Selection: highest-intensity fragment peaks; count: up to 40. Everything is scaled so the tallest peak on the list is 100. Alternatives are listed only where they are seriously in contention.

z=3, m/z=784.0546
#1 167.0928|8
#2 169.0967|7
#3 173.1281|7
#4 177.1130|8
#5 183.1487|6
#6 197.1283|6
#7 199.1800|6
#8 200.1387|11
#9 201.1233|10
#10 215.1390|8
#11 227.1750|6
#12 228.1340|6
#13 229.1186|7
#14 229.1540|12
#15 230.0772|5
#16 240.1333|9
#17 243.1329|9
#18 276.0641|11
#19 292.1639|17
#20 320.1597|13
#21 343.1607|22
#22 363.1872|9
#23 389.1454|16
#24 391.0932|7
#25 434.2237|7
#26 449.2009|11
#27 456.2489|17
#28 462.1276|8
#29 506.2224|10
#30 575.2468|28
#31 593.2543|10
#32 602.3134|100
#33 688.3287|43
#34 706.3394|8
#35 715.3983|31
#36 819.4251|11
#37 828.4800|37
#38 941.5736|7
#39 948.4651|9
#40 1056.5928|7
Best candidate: [Carbamidomethyl]-VYEGSILEADC[Carbamidomethyl]DILIPAASEK
Confidence: fair
Next best: none found
Neutral mass: 2349.142 Da
Ion assignments:
y3 363.1872
y4 434.2237
y6 602.3134
y7 715.3983
y8 828.4800
y9 941.5736
y10 1056.5928
b2 320.1597
b3 449.2009
b4 506.2224
b5 593.2543
b6 706.3394
b7 819.4251
b8 948.4651
b5-H2O 575.2468
b6-H2O 688.3287
a2 292.1639
internal PA 169.0967
internal SI-CO 173.1281
internal IL-CO 199.1800
internal SI 201.1233
internal LE-CO 215.1390
internal IL 227.1750
internal DI 229.1186
internal PAA 240.1333
internal LE 243.1329
internal DC[Carbamidomethyl] 276.0641
internal C[Carbamidomethyl]DI 389.1454
internal DC[Carbamidomethyl]D 391.0932
internal ADC[Carbamidomethyl]D 462.1276

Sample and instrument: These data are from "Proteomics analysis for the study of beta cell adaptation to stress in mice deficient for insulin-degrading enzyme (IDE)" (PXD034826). The sample is from Mus musculus. The study asks how deficiency of insulin-degrading enzyme (IDE) affects protein homeostasis and the unfolded protein response in pancreatic beta cells. Islets from three IDE knockout and three wild-type non-obese diabetic (NOD) mice were compared by label-free proteomics, each sample injected three times. Conditions of this sample: strain: NOD; material: pancreatic islets. Enzyme used for proteolysis: trypsin. The mass spectrometer was timsTOF. Fragments with a clear isotope pattern were recalculated as singly charged ions.